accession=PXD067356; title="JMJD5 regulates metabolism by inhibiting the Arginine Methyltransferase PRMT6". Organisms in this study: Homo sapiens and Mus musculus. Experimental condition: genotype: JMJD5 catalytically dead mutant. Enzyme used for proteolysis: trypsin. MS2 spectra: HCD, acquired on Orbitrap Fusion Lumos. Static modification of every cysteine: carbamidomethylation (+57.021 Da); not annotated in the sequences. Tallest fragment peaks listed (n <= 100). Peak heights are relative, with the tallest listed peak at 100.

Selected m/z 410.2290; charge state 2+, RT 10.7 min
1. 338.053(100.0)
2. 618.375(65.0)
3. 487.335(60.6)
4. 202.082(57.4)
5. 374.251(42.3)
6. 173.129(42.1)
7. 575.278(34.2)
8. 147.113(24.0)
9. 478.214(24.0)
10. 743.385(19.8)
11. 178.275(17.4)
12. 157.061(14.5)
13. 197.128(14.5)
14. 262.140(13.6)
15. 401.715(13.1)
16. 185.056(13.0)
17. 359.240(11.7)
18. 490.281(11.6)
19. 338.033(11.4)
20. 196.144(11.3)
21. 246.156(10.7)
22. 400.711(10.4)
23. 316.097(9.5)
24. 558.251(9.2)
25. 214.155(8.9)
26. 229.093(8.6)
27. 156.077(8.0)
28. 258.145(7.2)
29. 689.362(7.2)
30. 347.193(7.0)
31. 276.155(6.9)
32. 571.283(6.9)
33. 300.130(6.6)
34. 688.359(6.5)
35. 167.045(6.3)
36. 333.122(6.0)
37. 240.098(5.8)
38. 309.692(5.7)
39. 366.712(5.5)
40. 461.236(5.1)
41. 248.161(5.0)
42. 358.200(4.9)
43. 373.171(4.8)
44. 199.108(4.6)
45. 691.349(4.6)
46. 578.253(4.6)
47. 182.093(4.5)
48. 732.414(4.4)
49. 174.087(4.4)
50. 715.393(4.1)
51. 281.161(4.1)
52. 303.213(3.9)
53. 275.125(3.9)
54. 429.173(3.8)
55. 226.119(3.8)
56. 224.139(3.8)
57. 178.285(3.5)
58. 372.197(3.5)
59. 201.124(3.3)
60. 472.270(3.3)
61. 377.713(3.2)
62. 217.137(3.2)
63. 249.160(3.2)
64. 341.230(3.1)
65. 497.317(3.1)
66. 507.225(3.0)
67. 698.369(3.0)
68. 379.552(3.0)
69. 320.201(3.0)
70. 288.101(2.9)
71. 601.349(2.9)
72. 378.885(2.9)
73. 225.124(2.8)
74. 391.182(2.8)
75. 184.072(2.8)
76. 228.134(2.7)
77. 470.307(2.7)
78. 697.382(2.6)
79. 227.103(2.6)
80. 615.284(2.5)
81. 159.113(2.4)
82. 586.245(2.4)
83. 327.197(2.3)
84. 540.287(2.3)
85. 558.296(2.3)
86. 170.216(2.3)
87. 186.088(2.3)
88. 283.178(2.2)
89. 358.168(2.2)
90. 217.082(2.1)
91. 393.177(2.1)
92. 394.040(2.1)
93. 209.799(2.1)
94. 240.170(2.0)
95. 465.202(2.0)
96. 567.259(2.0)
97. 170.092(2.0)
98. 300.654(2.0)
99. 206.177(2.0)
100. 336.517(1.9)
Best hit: SNMLARK
Reliability: near certain
Monoisotopic mass: 818.4433 Da
Error: +0.2 ppm
Intensity explained: 36%
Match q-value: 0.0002
Protein: DmX-like protein 2 (DMXL2, Q8TDJ6)
Neutral mass: 818.443 Da
Order not shown by the fragments: none
Marked peaks:
- y1, 147.113
- y2, 303.213
- y3, 374.251
- y4, 487.335
- y5, 618.375
- y5^2+, 309.692
- y6, 732.414
- y6^2+, 366.712
- b2, 202.082
- b3, 333.122
- y4-NH3, 470.307
- y5-NH3, 601.349
- y6-NH3, 715.393
- y6-NH3^2+, 358.200
- b2-H2O, 184.072
- b2-NH3, 185.056
- b3-NH3, 316.097
- a2, 174.087
- precursor-NH3^2+, 401.715
- int(LAR), 341.230
- int(MLAR), 472.270